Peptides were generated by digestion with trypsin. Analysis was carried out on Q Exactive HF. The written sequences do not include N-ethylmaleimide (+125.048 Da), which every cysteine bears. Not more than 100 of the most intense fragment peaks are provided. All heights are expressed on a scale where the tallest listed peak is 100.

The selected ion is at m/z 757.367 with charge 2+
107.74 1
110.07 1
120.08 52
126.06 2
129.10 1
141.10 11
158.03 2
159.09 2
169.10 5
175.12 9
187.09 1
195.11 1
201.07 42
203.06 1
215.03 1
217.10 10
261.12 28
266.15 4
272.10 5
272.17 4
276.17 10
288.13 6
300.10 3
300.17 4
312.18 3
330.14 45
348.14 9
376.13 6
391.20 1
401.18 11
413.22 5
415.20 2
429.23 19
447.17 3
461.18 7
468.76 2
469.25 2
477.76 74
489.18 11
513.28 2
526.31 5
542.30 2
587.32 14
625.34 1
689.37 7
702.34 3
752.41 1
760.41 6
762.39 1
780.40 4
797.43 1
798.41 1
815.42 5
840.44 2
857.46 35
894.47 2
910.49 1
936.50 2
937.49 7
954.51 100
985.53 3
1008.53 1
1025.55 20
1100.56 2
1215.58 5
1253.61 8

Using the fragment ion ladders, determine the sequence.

The neutral mass is 1512.719 Da for the 2+ precursor at m/z 757.367.

From a start of water plus a proton (19.018), the y ions read from the C-terminal end:
y1 175.12: +156.10 = R
y2 312.18: +137.06 = H
y3 413.22: +101.04 = T
y4 526.31: +113.09 = L/I
y5 689.37: +163.06 = Y
y6 760.41: +71.04 = A
y7 857.46: +97.05 = P
y8 954.51: +97.05 = P
y9 1025.55: +71.04 = A
y10 1253.61: +228.06 = C(+125.05)
Gap from the last y ion to MH+: 260.12 = perhaps L/I + M(+15.99), or P + Y (order unknown)

b ladder, starting at 1.007 for a proton, read from the N-terminus:
b2 261.12: +260.11 = perhaps L/I + M(+15.99), or P + Y (order unknown)
b3 489.18: +228.06 = C(+125.05)

That gives <gap 260.11>CAPPAYLTHR; these steps do not settle the rest. Each L may be isoleucine.

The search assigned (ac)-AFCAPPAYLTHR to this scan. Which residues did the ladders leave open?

(ac)-AF accounts for the 260.11 gap (calc. 260.116).
Its calculated mass is 1512.718 Da, and the precursor gives 1512.719.

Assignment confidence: 0.99
Ions assigned: 175.12: y1, 312.18: y2, 413.22: y3, 526.31: y4, 689.37: y5, 760.41: y6, 857.46: y7, 429.23: y7^2, 954.51: y8, 477.76: y8^2, 1025.55: y9, 513.28: y9^2, 1253.61: y10, 261.12: b2, 489.18: b3, 936.50: y8-H2O, 937.49: y8-NH3, 468.76: y8-H2O^2, 469.25: y8-NH3^2, 1008.53: y9-NH3, 461.18: a3, 141.10: int. AP-CO, 169.10: int. AP, 195.11: int. PP, 266.15: int. APP, 272.10: int. CA-CO, 300.10: int. CA, 348.14: int. FC-CO, 376.13: int. FC, 447.17: int. FCA, 542.30: int. PPAYL, 110.07: H immonium, 120.08: F immonium